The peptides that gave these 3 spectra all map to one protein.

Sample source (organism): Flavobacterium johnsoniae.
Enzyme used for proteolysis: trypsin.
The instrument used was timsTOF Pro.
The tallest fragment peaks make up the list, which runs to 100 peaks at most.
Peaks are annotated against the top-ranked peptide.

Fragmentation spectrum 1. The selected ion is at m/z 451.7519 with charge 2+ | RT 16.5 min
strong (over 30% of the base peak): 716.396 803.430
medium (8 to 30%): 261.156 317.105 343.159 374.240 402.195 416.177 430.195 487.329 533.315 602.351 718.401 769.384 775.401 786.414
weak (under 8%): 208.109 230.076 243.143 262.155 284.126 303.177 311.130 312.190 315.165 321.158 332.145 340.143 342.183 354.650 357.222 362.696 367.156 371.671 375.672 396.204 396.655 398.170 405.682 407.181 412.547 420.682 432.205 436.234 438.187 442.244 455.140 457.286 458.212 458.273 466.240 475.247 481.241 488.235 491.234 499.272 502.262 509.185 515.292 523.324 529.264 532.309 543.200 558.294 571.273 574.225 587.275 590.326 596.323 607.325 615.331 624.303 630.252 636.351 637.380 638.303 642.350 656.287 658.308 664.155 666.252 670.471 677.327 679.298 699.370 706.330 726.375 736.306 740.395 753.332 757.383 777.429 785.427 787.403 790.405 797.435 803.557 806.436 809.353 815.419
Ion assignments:
- y2, 261.156
- y3, 374.240
- y4, 487.329
- y5, 602.351
- y6, 716.396
- y7, 803.430
- b4, 416.177
- b5, 529.264
- b6, 642.350
- y6-NH3, 699.370
- y7-H2O, 785.427
- y7-NH3, 786.414
- b3-NH3, 284.126
- b4-H2O, 398.170
- ND internal, 230.076
- SNDI internal, 430.195
Peptide candidates:
1) VSNDIINK, very high, 99%

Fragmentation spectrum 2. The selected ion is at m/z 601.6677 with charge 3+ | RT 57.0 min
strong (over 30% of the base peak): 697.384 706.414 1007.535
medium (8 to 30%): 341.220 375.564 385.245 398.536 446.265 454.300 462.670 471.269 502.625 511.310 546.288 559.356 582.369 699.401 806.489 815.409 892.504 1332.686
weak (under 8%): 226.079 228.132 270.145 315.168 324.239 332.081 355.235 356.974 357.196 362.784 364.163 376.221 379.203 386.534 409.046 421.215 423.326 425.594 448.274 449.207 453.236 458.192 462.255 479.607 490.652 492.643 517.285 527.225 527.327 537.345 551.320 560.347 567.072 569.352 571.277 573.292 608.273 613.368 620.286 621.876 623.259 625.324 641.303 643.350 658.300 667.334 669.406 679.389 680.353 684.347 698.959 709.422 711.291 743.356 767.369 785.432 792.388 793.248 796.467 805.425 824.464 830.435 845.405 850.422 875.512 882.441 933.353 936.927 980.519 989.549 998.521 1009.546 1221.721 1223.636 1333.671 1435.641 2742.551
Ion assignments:
- y4, 446.265
- y5, 559.356
- y6, 706.414
- y8, 892.504
- y9, 1007.535
- b2, 228.132
- b3, 341.220
- b4, 454.300
- b5, 582.369
- b6, 697.384
- b7, 796.467
- b9, 998.521
- y9-H2O, 989.549
- y12-NH3, 1332.686
- b6-H2O, 679.389
- b6-NH3, 680.353
- b9-H2O, 980.519
- QIL internal, 355.235
- DSVF internal, 449.207
- QDVD internal, 458.192
Peptide candidates:
1) VQILQDVDSVFIEGLK, very high, 99%

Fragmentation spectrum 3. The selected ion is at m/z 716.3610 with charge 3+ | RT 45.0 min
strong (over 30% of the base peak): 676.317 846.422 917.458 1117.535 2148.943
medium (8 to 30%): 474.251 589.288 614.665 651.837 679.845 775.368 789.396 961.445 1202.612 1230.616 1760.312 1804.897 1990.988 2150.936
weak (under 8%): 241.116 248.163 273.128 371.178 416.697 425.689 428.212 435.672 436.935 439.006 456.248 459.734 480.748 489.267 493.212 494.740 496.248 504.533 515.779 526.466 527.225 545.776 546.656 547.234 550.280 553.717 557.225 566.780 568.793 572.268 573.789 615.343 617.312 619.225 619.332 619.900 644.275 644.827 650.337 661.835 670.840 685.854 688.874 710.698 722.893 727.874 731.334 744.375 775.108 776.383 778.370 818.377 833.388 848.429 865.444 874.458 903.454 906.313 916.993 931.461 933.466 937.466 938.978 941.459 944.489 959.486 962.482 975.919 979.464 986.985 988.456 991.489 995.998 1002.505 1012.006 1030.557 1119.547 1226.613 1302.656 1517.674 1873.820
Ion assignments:
- y2, 248.163
- y4, 474.251
- y5, 589.288
- y6, 676.317
- y7, 789.396
- y8, 846.422
- y9, 917.458
- y10, 1030.557
- y10^2, 515.779
- y16^2, 874.458
- y17, 1804.897
- y19, 1990.988
- y19^2, 995.998
- b8, 818.377
- b9, 931.461
- b10^2, 494.740
- b11, 1117.535
- b12, 1230.616
- b14^2, 679.845
- y4-H2O, 456.248
- y16-H2O^2, 865.444
- y19-H2O^2, 986.985
- b14-H2O^2, 670.840
- b15-NH3^2, 727.874
- b19-H2O^2, 941.459
Peptide candidates:
1) GVDAGDRFLGELAGISDPETK, very high, 99%

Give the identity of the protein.
GMP synthase [glutamine-hydrolyzing] (guaA, A5FHB4).

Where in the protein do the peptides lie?
GVDAGDRFLGELAGISDPETK (272-292), VQILQDVDSVFIEGLK (405-420), VSNDIINK (480-487).

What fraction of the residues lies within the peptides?
45 of 509 residues; coverage 9%.